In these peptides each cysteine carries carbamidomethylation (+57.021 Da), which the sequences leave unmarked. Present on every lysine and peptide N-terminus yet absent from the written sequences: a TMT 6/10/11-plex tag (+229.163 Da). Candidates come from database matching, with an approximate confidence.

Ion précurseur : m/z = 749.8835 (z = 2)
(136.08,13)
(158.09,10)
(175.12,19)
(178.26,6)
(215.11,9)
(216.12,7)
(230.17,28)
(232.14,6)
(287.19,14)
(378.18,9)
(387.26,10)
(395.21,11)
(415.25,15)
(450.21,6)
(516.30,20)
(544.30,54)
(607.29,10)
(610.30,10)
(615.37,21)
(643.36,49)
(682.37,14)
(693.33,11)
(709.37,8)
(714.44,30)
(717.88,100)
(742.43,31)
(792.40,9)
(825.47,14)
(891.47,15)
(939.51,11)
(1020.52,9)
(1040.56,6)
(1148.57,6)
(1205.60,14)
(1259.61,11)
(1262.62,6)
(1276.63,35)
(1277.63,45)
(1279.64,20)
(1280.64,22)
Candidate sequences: {"GQEVVM(ox)NTYGR": 0.99}
Molecular formula: C60[13C]4H104N17[15N]O21S | Monoisotopic mass: 1497.7449 Da | Error: +5.1 ppm | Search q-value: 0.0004 | Protein's organism: Desulfitobacterium hafniense | Neutral mass: 1497.752 Da | Order taken from the database: N7-T8
Peak assignments: Y immonium = 136.08, y1-17 = 158.09, y1 = 175.12, y2-17 = 215.11, cleaved tag = 230.17, y2 = 232.14, b1 = 287.19, y3-17 = 378.18, a2 = 387.26, y3 = 395.21, b2 = 415.25, a3 = 516.30, b3 = 544.30, y5 = 610.30, a4 = 615.37, b4 = 643.36, y6-64 = 693.33, a5 = 714.44, prec-64^2 = 717.88, b5 = 742.43, y7-64 = 792.40, b6-64 = 825.47, y8-64 = 891.47, b7-64 = 939.51, y9-64 = 1020.52, b8-64 = 1040.56, y10-64 = 1148.57

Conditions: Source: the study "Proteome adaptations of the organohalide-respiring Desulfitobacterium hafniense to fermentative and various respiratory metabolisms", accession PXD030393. The sample analysed here came from Desulfitobacterium hafniense DCB-2. Recorded for this sample: strain: DCB-2; material: cells; extract: OFF-Gel peptide fraction; fraction: 07. Digestion: trypsin. Instrument: Orbitrap Fusion Lumos; fragmentation: HCD.